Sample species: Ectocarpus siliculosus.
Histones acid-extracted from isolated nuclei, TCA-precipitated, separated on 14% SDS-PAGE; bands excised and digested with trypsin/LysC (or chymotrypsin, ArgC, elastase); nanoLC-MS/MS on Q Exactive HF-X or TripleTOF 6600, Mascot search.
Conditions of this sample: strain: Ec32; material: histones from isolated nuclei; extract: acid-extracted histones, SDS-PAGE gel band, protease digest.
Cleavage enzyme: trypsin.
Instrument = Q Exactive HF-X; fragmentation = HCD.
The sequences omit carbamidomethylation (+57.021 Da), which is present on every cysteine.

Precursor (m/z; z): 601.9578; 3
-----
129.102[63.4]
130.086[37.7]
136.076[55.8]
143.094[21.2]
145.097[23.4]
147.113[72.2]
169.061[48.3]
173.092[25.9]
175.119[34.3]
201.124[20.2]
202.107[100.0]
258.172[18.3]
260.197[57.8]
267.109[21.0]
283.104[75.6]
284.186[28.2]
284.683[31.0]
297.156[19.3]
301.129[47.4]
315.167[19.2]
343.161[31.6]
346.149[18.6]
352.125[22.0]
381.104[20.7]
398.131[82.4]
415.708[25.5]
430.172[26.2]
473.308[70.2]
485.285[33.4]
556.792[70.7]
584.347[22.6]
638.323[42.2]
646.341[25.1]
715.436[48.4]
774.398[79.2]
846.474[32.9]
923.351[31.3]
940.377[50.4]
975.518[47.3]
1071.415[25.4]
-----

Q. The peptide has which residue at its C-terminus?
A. Lysine (K)

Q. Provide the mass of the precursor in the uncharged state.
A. From (m/z − 1.00728) × 3 we get 1802.852 Da.

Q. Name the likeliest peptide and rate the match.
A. EGNDLYHEMIEGGVIK
Probability correct: 0.99

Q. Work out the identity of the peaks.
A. {"147.11": "y1+", "260.20": "y2+", "473.31": "y5+", "715.44": "y7+", "846.47": "y8+", "975.52": "y9+", "556.79": "y10++", "638.32": "y11++", "129.10": "y1-H2O+", "130.09": "y1-NH3+", "169.06": "b2-H2O+", "283.10": "b3-H2O+", "398.13": "b4-H2O+", "940.38": "b8-H2O+", "1071.42": "b9-H2O+", "267.11": "internal-HE", "301.13": "internal-YH", "343.16": "internal-NDL", "430.17": "internal-YHE", "136.08": "immonium Y"}

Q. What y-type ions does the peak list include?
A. y1, y2, y5, y7, y8, y9, y10 and y11.

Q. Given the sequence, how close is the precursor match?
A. That is an error of +0.4 ppm, since the calculated m/z is 601.9576.

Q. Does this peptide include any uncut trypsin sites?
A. Missed cleavages: none.